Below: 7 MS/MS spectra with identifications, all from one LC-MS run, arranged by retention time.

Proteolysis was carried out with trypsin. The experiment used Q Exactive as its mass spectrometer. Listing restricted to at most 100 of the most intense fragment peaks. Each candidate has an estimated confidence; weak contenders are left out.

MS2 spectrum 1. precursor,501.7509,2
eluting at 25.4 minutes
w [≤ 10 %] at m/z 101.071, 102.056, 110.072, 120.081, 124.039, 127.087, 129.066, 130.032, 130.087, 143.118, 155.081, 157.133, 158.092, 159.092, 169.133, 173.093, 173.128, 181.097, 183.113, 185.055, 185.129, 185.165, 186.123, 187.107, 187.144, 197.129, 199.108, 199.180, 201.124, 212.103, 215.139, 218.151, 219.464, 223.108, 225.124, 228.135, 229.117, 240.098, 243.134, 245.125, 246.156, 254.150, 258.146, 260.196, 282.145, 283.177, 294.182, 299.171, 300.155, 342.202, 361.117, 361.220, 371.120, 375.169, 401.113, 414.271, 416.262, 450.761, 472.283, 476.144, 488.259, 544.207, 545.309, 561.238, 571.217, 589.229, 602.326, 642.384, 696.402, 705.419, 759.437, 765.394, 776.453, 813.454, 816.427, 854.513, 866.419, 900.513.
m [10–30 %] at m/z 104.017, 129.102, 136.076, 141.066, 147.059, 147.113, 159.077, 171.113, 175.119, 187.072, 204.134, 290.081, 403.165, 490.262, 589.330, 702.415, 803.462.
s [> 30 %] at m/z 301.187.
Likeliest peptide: GEC[+71.0371]DLIPGK (prob. 99%)
Matched peaks:
147.11	y1
204.13	y2
301.19	y3
414.27	y4
642.38	y6
816.43	y7
187.07	b2
361.12	b3
476.14	b4
589.23	b5
129.10	y1-H2O
130.09	y1-NH3
186.12	y2-H2O
187.11	y2-NH3
283.18	y3-H2O
571.22	b5-H2O
159.08	a2
561.24	a5
342.20	internal DLI
403.17	internal C[+71.0371]DL
102.06	imm. E
Likely co-fragmented peptide: GAVASLTSVAK, charge 2, m/z 502.29; its peaks: b2 129.07, y2 218.15, b3 228.14, b4 299.17, y7 705.42, y8 776.45

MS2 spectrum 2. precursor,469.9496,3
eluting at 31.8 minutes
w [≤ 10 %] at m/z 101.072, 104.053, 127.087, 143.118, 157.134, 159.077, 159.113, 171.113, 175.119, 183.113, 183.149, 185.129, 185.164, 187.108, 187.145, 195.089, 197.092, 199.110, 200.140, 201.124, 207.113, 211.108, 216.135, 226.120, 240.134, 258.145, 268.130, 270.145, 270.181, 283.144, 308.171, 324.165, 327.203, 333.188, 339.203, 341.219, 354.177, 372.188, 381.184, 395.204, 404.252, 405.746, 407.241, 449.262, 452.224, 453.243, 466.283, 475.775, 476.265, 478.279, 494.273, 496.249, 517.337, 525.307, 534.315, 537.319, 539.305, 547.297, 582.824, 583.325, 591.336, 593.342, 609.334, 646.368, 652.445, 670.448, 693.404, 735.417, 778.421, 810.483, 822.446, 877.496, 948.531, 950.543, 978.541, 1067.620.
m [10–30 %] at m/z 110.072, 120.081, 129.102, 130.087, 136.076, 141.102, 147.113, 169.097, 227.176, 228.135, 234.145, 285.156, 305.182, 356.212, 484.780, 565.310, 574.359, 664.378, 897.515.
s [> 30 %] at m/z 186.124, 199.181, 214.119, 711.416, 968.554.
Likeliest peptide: IINVASVHGLVASK (prob. 99%)
Matched peaks:
147.11	y1
234.15	y2
305.18	y3
404.25	y4
517.34	y5
574.36	y6
711.42	y7
356.21	y7²⁺
810.48	y8
405.75	y8²⁺
897.52	y9
449.26	y9²⁺
968.55	y10
484.78	y10²⁺
1067.62	y11
534.32	y11²⁺
591.34	y12²⁺
227.18	b2
341.22	b3
129.10	y1-H2O
130.09	y1-NH3
216.14	y2-H2O
693.40	y7-H2O
950.54	y10-H2O
475.78	y10-H2O²⁺
476.27	y10-NH3²⁺
525.31	y11-H2O²⁺
582.82	y12-NH3²⁺
199.18	a2
143.12	internal VA-CO
159.08	internal AS
159.11	internal SV-CO
169.10	internal SV-H2O
171.11	internal VA
186.12	internal NV-CO
187.11	internal SV
195.09	internal HG
200.14	internal IN-CO
214.12	internal NV
228.14	internal IN
240.13	internal VAS-H2O
258.15	internal VAS
270.18	internal GLV
285.16	internal NVA
308.17	internal HGL
324.17	internal SVH
327.20	internal INV
372.19	internal NVAS
395.20	internal ASVH
407.24	internal VHGL
110.07	imm. H
583.33	y12-NH3²⁺ M+1

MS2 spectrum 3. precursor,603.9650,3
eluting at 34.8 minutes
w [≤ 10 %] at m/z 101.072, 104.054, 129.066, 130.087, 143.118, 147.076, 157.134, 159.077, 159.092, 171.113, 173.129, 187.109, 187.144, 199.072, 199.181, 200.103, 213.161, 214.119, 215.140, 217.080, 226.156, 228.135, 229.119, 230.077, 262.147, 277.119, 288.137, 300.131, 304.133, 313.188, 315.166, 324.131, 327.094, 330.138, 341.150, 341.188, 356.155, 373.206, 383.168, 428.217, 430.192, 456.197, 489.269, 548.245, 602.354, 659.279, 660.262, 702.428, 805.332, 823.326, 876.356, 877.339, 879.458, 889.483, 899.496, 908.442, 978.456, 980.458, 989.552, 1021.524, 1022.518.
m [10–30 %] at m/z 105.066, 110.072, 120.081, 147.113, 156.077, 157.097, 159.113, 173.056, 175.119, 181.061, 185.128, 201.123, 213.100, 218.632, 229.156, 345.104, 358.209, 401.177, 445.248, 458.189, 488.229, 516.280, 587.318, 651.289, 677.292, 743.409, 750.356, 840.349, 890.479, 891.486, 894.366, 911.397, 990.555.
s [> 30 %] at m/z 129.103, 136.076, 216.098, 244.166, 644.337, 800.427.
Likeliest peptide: TNNAFEYAVGVGAASNPK (prob. 99%)
Matched peaks:
147.11	y1
244.17	y2
358.21	y3
445.25	y4
516.28	y5
587.32	y6
644.34	y7
743.41	y8
800.43	y9
899.50	y10
216.10	b2
330.14	b3
401.18	b4
548.25	b5
677.29	b6
840.35	b7
911.40	b8
129.10	y1-H2O
130.09	y1-NH3
226.16	y2-H2O
341.19	y3-NH3
428.22	y4-NH3
214.12	y4-H2O²⁺
199.07	b2-NH3
383.17	b4-H2O
659.28	b6-H2O
660.26	b6-NH3
823.33	b7-NH3
894.37	b8-NH3
101.07	internal GA-CO
129.07	internal GA
143.12	internal AV-CO
157.10	internal VG
159.08	internal AS
171.11	internal AV
200.10	internal GAA
228.14	internal AVG
277.12	internal FE
300.13	internal NNA
313.19	internal VGVG
120.08	imm. F
136.08	imm. Y

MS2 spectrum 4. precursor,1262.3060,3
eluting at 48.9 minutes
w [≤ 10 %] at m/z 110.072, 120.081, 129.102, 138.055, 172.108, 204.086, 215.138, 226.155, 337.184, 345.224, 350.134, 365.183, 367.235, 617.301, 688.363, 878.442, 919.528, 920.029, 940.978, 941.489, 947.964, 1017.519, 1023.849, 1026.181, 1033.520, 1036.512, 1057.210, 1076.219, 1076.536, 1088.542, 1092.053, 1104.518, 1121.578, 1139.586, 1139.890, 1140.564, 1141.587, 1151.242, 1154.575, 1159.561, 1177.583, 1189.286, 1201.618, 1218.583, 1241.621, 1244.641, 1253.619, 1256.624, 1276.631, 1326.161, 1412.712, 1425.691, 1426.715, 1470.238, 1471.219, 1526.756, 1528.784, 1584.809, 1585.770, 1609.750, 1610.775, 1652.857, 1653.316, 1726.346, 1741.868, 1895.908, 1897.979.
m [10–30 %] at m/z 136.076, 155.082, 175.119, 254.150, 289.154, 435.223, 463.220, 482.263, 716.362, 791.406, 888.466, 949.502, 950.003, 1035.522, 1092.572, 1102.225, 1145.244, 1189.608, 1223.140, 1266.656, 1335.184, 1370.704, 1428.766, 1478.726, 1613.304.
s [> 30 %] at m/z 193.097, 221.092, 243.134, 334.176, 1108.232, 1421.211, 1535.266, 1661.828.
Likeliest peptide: GYLEPGVLDTAHSYVIGDRPTDVQLAENMGIQGLR (prob. 99%)
Matched peaks:
175.12	y1
345.22	y3
888.47	y8
1017.52	y9
1088.54	y10
1201.62	y11
1428.77	y13
1741.87	y16
1897.98	y17
949.50	y17²⁺
1035.52	y19²⁺
1092.05	y20²⁺
1141.59	y21²⁺
1223.14	y22²⁺
1266.66	y23²⁺
1335.18	y24²⁺
1370.70	y25²⁺
1421.21	y26²⁺
1478.73	y27²⁺
1535.27	y28²⁺
1584.81	y29²⁺
1613.30	y30²⁺
1661.83	y31²⁺
1726.35	y32²⁺
1151.24	y32³⁺
221.09	b2
334.18	b3
463.22	b4
617.30	b6
716.36	b7
1253.62	b12
1121.58	b21²⁺
1526.76	y14-NH3
940.98	y17-NH3²⁺
1326.16	y24-H2O²⁺
1412.71	y26-NH3²⁺
1470.24	y27-NH3²⁺
1652.86	y31-H2O²⁺
1653.32	y31-NH3²⁺
193.10	a2
435.22	a4
688.36	a7
1256.62	precursor-NH3³⁺
155.08	internal PG
215.14	internal LE-CO
243.13	internal LE
254.15	internal PGV
367.24	internal PGVL
482.26	internal PGVLD
110.07	imm. H
136.08	imm. Y
950.00	y17²⁺ M+1

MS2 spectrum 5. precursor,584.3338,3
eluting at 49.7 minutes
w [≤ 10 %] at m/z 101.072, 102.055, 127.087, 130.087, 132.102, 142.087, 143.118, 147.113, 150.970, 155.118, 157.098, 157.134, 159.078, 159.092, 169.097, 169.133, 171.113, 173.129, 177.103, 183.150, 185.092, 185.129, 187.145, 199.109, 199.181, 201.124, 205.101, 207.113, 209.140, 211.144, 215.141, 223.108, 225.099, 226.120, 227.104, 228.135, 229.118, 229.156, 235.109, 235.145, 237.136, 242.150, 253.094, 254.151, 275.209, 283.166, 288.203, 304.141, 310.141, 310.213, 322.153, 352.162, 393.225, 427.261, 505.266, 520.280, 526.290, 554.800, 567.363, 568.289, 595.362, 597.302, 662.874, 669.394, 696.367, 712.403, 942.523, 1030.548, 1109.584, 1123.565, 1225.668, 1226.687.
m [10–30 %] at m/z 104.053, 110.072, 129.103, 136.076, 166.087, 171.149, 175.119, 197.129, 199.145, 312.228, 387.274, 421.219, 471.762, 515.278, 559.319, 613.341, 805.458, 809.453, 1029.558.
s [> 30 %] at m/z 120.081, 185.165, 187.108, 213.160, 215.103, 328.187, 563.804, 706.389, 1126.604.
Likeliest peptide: DVLVVVPSHVFGDVLR (prob. 99%)
Matched peaks:
175.12	y1
288.20	y2
387.27	y3
559.32	y5
706.39	y6
805.46	y7
942.52	y8
471.76	y8²⁺
1029.56	y9
515.28	y9²⁺
1126.60	y10
563.80	y10²⁺
1225.67	y11
613.34	y11²⁺
662.87	y12²⁺
712.40	y13²⁺
215.10	b2
328.19	b3
427.26	b4
1109.58	y10-NH3
554.80	y10-H2O²⁺
187.11	a2
157.10	internal PS-CO
169.13	internal VP-CO
171.15	internal VV-CO
185.09	internal PS
185.17	internal VL-CO
197.13	internal VP
199.15	internal VV
209.14	internal HV-CO
213.16	internal VL
225.10	internal SH
237.14	internal HV
304.14	internal PSH-H2O
312.23	internal VLV
322.15	internal PSH
421.22	internal VPSH
568.29	internal PSHVF
110.07	imm. H
120.08	imm. F

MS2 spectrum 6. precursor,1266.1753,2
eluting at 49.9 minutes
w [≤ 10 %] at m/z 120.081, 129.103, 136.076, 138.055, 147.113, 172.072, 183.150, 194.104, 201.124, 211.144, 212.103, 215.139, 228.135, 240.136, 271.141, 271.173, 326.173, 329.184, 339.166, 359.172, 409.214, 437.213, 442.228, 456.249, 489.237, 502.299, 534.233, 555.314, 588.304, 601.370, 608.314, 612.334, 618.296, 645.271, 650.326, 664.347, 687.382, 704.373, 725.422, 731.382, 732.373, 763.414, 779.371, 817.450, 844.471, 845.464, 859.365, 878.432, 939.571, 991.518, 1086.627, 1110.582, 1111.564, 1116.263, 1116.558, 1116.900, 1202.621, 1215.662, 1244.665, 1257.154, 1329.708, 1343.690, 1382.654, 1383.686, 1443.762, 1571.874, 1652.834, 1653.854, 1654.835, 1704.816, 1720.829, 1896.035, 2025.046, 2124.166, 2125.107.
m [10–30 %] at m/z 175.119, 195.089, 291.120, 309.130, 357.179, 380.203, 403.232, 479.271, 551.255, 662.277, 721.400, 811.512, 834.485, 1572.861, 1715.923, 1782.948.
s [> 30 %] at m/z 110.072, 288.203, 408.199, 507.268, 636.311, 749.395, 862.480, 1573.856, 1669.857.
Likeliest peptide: HGNVVELLPENNEFQPIVVDLR (prob. 99%)
Matched peaks:
175.12	y1
288.20	y2
403.23	y3
502.30	y4
601.37	y5
811.51	y7
939.57	y8
1086.63	y9
1215.66	y10
1329.71	y11
1443.76	y12
1669.86	y14
1782.95	y15
1896.04	y16
2025.05	y17
2124.17	y18
195.09	b2
309.13	b3
408.20	b4
507.27	b5
636.31	b6
749.40	b7
862.48	b8
1202.62	b11
1720.83	b15
271.17	y2-NH3
1652.83	y14-NH3
291.12	b3-H2O
618.30	b6-H2O
731.38	b7-H2O
732.37	b7-NH3
844.47	b8-H2O
845.46	b8-NH3
650.33	b12-NH3²⁺
380.20	a4
479.27	a5
608.31	a6
721.40	a7
834.49	a8
1257.15	precursor-H2O²⁺
172.07	internal GN
183.15	internal LP-CO
211.14	internal LP
271.14	internal GNV
442.23	internal NVVE
110.07	imm. H
120.08	imm. F

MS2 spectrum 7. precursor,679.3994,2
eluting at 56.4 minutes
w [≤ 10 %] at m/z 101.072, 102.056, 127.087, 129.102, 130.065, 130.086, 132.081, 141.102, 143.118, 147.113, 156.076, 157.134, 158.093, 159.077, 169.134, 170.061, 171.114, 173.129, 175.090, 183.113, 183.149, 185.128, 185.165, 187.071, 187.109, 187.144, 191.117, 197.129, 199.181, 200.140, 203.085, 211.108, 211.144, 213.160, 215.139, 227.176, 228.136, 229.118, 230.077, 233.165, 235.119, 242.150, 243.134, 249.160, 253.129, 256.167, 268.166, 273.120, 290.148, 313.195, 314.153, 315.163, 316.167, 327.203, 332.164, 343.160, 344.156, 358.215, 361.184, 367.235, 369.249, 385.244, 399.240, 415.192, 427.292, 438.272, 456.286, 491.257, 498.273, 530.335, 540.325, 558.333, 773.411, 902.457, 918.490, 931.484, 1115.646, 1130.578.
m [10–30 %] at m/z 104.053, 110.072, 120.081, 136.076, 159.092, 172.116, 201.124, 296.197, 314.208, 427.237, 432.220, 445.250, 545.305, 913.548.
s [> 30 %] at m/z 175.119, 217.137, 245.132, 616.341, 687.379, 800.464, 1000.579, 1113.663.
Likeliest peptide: MIISLIAALAADR (prob. 99%)
Matched peaks:
175.12	y1
290.15	y2
361.18	y3
432.22	y4
545.31	y5
616.34	y6
687.38	y7
800.46	y8
913.55	y9
1000.58	y10
1113.66	y11
245.13	b2
358.22	b3
445.25	b4
558.33	b5
158.09	y1-NH3
273.12	y2-NH3
344.16	y3-NH3
415.19	y4-NH3
427.24	b4-H2O
540.33	b5-H2O
217.14	a2
530.34	a5
157.13	internal IA-CO
159.08	internal AD-CO
173.13	internal IS-CO
183.11	internal IS-H2O
185.13	internal IA
187.07	internal AD
199.18	internal II-CO
201.12	internal IS
227.18	internal II
256.17	internal IAA
296.20	internal IIS-H2O
314.21	internal IIS
327.20	internal AALA
369.25	internal LIAA
385.24	internal SLIA
427.29	internal IISL
104.05	imm. M